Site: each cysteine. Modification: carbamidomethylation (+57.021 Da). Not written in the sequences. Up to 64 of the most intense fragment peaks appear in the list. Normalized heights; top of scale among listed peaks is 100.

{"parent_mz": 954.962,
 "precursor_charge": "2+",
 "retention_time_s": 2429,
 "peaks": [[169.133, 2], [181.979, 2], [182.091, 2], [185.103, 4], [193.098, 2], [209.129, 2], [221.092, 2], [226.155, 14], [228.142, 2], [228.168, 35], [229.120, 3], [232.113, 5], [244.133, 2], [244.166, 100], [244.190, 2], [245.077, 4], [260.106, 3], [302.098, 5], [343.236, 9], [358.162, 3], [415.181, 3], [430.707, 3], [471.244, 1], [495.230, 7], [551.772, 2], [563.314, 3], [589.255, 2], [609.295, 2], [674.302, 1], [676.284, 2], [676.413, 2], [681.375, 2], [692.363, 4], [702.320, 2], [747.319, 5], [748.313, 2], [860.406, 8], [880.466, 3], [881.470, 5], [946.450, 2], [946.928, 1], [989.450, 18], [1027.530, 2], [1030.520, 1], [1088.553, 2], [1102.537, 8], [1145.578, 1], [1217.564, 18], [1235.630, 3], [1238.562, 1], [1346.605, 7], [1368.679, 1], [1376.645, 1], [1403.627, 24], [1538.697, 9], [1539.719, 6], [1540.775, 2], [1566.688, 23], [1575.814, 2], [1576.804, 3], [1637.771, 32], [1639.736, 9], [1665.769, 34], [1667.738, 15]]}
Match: [+27.9949]-RPCFSALELDEGYVPK
Confidence in the match: 55%
Next best: something unlisted (prob. 45%)
Measured neutral mass: 1907.909 Da
Labelled peaks: b1 (185.103), GY-CO internal (193.098), GY internal (221.092), y2-H2O (226.155), LD internal (229.120), y2 (244.166), DE internal (245.077), DEG internal (302.098), y3 (343.236), ELD internal (358.162), LDEG internal (415.181), LELD internal (471.244), b8^2 (495.230), b9^2 (551.772), y5 (563.314), b4 (589.255), b5 (676.284), y6 (692.363), b12^2 (702.320), b6 (747.319), b7 (860.406), parent-NH3^2 (946.450), b8 (989.450), b9 (1102.537), y10-NH3 (1145.578), b10 (1217.564), b11 (1346.605), b12 (1403.627), a13 (1538.697), b13 (1566.688), a14 (1637.771), b14 (1665.769)

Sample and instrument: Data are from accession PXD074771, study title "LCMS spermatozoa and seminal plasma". Organism: Equus caballus. Experimental condition: material: seminal plasma. Proteolytic enzyme: trypsin. MS instrument: Q Exactive HF | fragmentation: HCD.